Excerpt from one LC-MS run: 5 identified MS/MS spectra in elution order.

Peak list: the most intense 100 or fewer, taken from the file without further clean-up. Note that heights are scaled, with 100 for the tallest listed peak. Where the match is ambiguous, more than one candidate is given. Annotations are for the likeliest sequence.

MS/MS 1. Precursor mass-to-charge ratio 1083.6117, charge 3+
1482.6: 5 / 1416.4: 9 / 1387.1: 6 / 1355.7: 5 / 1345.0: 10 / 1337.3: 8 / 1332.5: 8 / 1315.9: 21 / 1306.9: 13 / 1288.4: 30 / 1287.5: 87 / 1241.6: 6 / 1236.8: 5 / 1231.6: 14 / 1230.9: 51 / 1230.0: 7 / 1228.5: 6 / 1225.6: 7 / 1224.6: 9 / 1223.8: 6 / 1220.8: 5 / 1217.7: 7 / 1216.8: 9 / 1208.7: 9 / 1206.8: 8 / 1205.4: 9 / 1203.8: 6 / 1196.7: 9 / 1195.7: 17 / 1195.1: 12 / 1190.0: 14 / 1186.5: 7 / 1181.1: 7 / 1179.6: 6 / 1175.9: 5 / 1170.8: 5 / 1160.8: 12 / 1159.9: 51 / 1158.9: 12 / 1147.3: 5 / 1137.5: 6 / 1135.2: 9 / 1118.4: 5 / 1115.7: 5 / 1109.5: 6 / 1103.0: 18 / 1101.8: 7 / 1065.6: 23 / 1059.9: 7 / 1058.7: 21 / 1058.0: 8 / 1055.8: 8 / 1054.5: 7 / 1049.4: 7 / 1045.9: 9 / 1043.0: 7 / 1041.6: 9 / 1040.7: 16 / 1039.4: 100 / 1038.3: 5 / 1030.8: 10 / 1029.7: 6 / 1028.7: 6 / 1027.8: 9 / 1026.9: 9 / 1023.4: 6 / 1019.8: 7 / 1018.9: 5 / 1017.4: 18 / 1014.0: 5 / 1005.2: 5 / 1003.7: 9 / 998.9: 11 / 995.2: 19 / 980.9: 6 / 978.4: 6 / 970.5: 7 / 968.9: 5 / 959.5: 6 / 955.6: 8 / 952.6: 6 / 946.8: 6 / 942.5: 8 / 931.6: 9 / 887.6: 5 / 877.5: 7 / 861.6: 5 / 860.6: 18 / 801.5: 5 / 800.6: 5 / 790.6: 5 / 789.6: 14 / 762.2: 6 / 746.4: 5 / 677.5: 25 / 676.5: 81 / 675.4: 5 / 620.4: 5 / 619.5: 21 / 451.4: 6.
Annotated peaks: y1 451.4, y3 619.5, y3 isotope 620.4, y4 676.5, y4 isotope 677.5, b5 746.4, y5 789.6, y5 isotope 790.6, y6 860.6, y6 isotope 861.6, y7 931.6, b20(2+) 1003.7, y20(2+) 1017.4, b21(2+) 1039.4, b9-H2O 1040.7, b9-H2O isotope 1041.6, b9 1058.7, b22-H2O(2+) 1065.6, y9 1101.8, b23(2+) 1103.0, b10 1115.7, b24(2+) 1159.9, b25(2+) 1195.1, b11 or y25(2+) 1216.8, b26(2+) 1230.9, b27(2+) 1287.5, b28-H2O(2+) 1306.9, b28(2+) 1315.9, y28(2+) 1337.3
Candidate: [TMTpro]-AAEAVAAAVGTGATTAAVM[Oxidation]AAAGIAAIGPAK[TMTpro]
Confidence: almost certain, 99%
Explained intensity: 55%

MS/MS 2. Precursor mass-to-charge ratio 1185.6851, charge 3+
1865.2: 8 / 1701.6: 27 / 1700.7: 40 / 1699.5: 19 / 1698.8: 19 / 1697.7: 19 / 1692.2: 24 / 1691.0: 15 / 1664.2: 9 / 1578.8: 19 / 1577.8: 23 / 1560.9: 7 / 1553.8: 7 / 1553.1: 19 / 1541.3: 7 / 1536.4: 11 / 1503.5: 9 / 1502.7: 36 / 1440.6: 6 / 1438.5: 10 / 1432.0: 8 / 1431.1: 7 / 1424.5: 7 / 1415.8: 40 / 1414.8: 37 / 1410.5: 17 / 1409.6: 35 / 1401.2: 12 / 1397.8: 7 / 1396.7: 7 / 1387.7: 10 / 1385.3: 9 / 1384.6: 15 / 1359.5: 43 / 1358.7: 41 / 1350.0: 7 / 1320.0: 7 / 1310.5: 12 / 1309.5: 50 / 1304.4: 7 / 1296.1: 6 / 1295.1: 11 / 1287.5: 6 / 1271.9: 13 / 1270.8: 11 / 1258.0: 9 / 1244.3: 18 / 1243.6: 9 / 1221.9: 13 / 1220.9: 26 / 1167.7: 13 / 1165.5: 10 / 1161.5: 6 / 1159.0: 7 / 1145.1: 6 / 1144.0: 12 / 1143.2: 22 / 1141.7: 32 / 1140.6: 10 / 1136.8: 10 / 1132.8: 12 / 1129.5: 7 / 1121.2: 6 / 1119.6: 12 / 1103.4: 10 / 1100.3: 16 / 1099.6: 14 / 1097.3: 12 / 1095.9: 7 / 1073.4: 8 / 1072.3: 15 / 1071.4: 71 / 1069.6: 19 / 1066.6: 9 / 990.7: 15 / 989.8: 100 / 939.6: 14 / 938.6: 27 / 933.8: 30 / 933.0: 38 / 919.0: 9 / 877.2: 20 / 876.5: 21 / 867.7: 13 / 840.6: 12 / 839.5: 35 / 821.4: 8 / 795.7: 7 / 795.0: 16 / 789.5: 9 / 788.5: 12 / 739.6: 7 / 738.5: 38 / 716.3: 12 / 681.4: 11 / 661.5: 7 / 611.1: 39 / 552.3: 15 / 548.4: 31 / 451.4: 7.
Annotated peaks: y1 451.4, y2 552.3, b6(2+) 611.1, y3 681.4, b8(2+) 716.3, y4 738.5, y4 isotope 739.6, b5 788.5, b10(2+) 795.0, y5 839.5, y5 isotope 840.6, b12(2+) 933.0, y6 938.6, y6 isotope 939.6, b13(2+) 989.8, y7 1069.6, b14(2+) 1071.4, b15(2+) 1099.6, y18(2+) 1119.6, b16(2+) 1143.2, b6 1220.9, b6 isotope 1221.9, b18(2+) 1243.6, y9 1270.8, b19(2+) 1309.5, b20-H2O(2+) 1350.0, b20(2+) 1358.7, y20(2+) 1384.6, y11-H2O 1396.7, y11-NH3 1397.8, b21(2+) 1409.6, y11 1414.8, y11 isotope 1415.8, b8 1431.1, b23(2+) 1502.7, b24(2+) 1553.1, y12 1577.8, y12 isotope 1578.8, y13 1691.0, b12 1865.2
Candidate: [TMTpro]-GLSLLK[TMTpro]PLGTYILYGSSNMVTGETK[TMTpro]
Confidence: almost certain, 99%
Explained intensity: 55%

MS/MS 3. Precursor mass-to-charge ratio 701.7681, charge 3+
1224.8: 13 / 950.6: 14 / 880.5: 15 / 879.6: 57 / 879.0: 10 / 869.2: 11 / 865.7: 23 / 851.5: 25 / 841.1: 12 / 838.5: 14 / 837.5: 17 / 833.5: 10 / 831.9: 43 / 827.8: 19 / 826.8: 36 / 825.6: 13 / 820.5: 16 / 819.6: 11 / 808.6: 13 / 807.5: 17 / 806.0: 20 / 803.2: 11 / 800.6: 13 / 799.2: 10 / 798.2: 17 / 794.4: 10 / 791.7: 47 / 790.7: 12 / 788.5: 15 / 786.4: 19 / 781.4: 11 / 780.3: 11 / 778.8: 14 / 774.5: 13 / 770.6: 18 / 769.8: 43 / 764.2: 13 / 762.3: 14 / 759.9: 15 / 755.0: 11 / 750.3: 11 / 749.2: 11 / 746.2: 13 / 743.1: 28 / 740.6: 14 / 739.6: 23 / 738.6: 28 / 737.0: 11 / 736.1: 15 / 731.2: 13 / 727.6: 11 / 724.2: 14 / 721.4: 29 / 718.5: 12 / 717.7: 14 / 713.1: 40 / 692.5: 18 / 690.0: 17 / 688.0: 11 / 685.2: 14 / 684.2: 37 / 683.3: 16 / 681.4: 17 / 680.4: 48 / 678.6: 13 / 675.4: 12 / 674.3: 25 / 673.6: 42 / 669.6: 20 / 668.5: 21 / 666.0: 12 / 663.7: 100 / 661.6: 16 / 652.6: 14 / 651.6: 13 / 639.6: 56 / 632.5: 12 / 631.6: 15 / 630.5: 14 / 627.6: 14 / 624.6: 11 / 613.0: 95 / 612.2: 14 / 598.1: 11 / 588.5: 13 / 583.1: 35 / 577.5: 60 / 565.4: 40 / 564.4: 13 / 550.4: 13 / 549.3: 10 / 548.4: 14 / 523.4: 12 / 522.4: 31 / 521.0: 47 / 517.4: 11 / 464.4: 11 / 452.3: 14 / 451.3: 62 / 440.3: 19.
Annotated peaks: y1 451.3, y1 isotope 452.3, b7(2+) 521.0, y2 522.4, y2 isotope 523.4, b8(2+) 577.5, b9(2+) 613.0, y9(2+) 624.6, b10(2+) 661.6, b12(2+) 791.7, b13(2+) 826.8, y5 879.6, y5 isotope 880.5, y6 950.6, b9 1224.8
Candidate: [TMTpro]-IPPPM[Oxidation]AIIAPLFAK[TMTpro]
Confidence: highly likely, 90%
Explained intensity: 25%

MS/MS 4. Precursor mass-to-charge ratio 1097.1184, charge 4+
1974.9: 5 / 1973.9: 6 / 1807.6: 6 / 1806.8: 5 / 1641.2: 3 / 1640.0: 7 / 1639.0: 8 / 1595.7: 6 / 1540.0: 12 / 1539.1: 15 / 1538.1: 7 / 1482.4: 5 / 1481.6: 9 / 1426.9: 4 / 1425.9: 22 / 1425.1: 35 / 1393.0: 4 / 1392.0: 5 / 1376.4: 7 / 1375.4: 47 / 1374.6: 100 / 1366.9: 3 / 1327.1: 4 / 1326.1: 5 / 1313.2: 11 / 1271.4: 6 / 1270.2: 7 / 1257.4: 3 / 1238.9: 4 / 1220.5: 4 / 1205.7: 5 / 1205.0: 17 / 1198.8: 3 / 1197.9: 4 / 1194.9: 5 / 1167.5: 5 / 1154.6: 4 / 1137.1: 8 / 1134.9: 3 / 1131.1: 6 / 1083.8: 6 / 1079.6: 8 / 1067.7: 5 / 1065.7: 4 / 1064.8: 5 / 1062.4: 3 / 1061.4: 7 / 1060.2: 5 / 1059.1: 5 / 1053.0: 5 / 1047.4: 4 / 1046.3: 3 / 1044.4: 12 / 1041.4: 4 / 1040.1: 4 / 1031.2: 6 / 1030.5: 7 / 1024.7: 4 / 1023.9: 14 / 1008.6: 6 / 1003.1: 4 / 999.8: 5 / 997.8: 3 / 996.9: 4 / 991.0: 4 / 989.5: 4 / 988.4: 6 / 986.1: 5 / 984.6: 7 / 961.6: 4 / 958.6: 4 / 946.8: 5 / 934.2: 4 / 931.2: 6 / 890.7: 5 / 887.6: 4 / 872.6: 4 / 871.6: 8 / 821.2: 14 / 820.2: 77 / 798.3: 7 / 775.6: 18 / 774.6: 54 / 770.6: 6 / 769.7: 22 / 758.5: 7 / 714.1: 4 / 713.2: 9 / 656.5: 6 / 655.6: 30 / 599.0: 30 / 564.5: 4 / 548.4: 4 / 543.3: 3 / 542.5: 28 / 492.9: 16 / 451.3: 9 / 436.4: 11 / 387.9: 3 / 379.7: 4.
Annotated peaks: b5(2+) 436.4, y1 451.3, b6(2+) 492.9, b7(2+) 542.5, b2 548.4, y2 564.5, b8(2+) 599.0, b9(2+) 655.6, b10(2+) 713.2, b4 758.5, b11(2+) 769.7, y4 774.6, y4 isotope 775.6, b12(2+) 820.2, b5 871.6, b5 isotope 872.6, y5 887.6, y6 958.6, b6 984.6, b7 1083.8, y19(2+) 1194.9, y22(2+) 1374.6, b23(2+) 1392.0, y23(2+) or b10 1425.1, y24(2+) 1481.6, b11 1538.1, y25(2+) 1539.1, b12 1639.0, b12 isotope 1640.0
Candidate: [TMTpro]-DQPIILVLLDITPMMGVLDGVLMELQDC[Carbamidomethyl]ALPLLK[TMTpro]
Confidence: almost certain, 98%
Explained intensity: 55%

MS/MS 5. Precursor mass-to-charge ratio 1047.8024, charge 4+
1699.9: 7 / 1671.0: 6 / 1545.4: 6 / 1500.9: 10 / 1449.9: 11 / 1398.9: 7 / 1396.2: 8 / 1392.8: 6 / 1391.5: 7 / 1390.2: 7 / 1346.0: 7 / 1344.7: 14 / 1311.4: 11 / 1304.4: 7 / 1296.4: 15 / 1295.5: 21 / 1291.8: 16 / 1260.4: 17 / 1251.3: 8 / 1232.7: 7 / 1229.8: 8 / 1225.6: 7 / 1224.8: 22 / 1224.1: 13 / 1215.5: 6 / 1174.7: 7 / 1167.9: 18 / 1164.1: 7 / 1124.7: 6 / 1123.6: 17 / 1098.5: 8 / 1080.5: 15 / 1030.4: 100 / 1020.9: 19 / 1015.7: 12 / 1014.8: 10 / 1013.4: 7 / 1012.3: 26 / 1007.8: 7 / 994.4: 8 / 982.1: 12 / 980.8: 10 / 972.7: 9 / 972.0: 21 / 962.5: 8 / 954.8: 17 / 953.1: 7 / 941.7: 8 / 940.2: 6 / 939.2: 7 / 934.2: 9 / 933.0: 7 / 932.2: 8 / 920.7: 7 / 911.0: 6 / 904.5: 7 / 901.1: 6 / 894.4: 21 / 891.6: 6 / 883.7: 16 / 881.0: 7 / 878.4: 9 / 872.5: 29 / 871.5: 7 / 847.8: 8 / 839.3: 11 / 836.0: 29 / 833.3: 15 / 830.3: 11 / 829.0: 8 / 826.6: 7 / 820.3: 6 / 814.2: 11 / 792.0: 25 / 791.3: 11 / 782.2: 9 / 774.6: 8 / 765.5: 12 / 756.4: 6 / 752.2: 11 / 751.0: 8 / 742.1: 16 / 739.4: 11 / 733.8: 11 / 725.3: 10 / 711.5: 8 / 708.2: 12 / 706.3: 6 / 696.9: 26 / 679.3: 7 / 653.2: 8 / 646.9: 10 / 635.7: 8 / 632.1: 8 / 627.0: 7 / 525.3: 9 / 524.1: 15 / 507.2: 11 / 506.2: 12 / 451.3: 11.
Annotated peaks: y1 451.3, y10(2+) 696.9, y3 739.4, b4 765.5, y12(2+) 782.2, y4 826.6, b16(2+) 1015.7, y18(2+) or b18-H2O(2+) 1123.6, y20(2+) 1224.1, y9 1291.8, y22(2+) 1295.5, y23(2+) 1344.7, y10 1392.8, b23(2+) 1398.9, b10 1500.9, b26-H2O(2+) 1545.4, b12 1671.0
Candidate: [TMTpro]-TVFIQEFTETVAANSSFSQSFAVTPILAASC[Carbamidomethyl]QK[TMTpro]
Confidence: highly likely, 90%
Explained intensity: 17%

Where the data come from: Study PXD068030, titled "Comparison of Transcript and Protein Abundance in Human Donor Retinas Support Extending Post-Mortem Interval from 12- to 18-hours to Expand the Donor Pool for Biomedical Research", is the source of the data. The biological material was derived from Homo sapiens. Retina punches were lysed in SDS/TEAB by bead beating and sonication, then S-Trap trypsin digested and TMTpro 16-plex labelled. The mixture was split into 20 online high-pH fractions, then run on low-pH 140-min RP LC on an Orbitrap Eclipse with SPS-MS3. The sample: material: retina (macular punch inferior to fovea); mixed in multiplex: post-mortem interval 12 h and 18 h, 7 donors; fraction: high pH fraction 50% acetonitrile. Peptides were produced with trypsin as the protease. The instrument was Orbitrap Eclipse, and the fragmentation method was CID. Expect fragment mass errors of up to 0.5 m/z.